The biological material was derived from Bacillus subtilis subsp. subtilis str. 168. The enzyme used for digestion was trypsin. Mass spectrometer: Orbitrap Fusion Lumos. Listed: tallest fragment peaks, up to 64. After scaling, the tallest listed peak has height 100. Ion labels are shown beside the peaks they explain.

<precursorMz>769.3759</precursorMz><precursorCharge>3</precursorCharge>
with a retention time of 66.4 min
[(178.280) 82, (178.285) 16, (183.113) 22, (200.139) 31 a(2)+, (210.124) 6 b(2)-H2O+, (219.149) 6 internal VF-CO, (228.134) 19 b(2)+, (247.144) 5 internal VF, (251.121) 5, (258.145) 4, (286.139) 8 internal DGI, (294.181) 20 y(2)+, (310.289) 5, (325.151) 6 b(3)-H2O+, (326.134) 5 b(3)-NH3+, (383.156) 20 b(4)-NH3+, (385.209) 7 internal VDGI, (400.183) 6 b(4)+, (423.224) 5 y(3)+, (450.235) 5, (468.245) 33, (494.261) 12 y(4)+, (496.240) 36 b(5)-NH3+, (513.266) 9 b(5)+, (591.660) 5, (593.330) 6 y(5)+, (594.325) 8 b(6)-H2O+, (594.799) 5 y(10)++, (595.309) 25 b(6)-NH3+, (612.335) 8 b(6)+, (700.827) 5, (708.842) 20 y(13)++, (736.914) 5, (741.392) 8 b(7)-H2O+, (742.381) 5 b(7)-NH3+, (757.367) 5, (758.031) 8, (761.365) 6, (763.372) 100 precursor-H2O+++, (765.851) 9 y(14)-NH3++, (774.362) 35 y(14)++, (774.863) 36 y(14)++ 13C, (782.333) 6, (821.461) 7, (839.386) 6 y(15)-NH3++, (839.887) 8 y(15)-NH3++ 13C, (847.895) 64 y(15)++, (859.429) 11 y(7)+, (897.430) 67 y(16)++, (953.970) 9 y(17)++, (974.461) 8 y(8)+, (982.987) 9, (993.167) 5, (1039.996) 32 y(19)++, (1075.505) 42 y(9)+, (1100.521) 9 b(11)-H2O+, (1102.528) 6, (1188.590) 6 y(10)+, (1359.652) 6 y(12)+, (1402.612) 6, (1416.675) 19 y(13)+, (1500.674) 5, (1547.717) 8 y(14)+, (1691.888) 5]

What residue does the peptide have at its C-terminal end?
Lysine [K].

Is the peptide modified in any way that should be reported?
No, there is none to report.

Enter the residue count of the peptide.
Its length is 21 residues.

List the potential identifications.
QVDGIVFMGGNITDEHVAEFK, secure, 99%

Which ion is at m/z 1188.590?
Identity of m/z 1188.590: y(10)+ - the last 10 residues (ITDEHVAEFK), charge 1+.

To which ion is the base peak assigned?
The annotation at m/z 763.372 is precursor-H2O+++, which stands for the whole peptide after loss of water.

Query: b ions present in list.
b2, b4, b5 and b6.

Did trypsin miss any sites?
No site was missed.